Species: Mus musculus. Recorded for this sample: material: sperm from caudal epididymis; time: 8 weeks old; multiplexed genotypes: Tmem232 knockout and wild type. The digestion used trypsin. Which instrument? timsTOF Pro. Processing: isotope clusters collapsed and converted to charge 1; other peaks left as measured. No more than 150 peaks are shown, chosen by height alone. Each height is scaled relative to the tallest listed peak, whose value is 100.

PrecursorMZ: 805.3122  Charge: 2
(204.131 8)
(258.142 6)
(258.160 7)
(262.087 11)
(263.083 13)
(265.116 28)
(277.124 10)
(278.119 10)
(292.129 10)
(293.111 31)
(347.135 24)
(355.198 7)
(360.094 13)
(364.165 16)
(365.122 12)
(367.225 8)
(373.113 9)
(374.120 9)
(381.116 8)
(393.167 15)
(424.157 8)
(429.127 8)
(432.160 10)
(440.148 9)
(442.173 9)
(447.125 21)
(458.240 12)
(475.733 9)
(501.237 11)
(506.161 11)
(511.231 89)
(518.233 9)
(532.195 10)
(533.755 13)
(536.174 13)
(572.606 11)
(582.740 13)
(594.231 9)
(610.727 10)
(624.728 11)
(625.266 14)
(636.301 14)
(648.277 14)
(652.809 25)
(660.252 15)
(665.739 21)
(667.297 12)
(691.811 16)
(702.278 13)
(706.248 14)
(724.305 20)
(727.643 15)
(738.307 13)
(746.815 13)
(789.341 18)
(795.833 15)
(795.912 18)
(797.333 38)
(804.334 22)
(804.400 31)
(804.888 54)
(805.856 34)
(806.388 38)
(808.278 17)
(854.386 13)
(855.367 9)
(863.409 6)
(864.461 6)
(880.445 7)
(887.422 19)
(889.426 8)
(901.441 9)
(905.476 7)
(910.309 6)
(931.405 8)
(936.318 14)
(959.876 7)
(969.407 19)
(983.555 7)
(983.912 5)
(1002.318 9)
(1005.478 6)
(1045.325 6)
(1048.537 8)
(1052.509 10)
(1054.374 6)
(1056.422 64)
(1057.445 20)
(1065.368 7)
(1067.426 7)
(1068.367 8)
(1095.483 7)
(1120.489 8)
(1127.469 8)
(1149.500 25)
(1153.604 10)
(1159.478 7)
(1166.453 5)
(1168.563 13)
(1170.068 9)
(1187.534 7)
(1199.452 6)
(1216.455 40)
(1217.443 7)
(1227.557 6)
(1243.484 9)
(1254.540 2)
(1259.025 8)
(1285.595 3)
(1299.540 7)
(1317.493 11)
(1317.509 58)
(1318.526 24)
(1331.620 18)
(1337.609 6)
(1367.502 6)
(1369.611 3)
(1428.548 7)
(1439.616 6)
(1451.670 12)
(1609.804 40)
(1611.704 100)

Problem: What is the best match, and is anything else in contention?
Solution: YETC(+57.02)SDEDVFC(+57.02)GK, 99%

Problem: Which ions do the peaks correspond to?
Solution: 204.131 y2, 265.116 a2, 293.111 b2, 347.135 y3-NH3, 364.165 y3, 511.231 y4, 536.174 b4-H2O, 854.386 y7, 969.407 y8, 1056.422 y9, 1199.452 y10-NH3, 1216.455 y10, 1317.509 y11, 1428.548 y12-H2O

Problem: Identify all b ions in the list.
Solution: b2.

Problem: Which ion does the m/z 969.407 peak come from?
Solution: The ion y8 gives the peak at m/z 969.407; it corresponds to the last 8 residues (DEDVFCGK), charge 1+.

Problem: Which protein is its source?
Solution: Disintegrin and metalloproteinase domain-containing protein 1a (Adam1a, Q60813), residues 583 to 595.